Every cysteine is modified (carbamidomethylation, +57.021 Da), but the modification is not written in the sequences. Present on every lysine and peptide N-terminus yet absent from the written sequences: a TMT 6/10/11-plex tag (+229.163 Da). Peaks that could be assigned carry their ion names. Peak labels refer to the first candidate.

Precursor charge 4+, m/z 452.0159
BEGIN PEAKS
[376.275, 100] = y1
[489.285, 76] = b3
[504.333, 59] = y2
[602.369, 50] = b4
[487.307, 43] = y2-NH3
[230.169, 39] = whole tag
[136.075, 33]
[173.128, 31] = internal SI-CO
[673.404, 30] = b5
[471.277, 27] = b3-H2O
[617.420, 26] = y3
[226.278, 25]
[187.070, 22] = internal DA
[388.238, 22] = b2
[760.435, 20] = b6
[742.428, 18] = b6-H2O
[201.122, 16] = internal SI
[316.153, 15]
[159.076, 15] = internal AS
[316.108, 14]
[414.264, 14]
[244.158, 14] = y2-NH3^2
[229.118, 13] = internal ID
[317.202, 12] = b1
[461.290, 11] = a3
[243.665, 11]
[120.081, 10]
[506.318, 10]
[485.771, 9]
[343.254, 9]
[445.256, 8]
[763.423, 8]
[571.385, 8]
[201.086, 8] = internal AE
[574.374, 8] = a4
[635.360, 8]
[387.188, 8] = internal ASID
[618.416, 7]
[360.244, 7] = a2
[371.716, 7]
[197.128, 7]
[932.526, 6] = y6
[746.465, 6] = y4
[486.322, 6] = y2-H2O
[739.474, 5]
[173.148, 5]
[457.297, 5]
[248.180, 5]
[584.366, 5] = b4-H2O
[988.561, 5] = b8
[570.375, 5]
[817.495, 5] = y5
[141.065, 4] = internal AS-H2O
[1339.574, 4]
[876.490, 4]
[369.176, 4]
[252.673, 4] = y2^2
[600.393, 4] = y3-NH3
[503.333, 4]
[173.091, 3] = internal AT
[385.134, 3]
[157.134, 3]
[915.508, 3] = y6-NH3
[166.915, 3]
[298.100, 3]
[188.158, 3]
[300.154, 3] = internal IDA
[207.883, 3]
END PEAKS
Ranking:
- SATLASIDAELQK, 99%
Modified residues: only the fixed ones
Mass error: -0.2 ppm
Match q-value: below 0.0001
Protein: Kinesin-1 heavy chain (KIF5B, P33176)
Position in protein: 527-539

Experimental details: The sample was sourced from Homo sapiens. Recorded for this sample: strain: SaOS-2; material: osteosarcoma cells; tmt mix: MST4 overexpression and empty vector control, three replicates each. The protein sample was treated with trypsin for digestion. The measurements used Orbitrap Fusion as the mass spectrometer and HCD for fragmentation.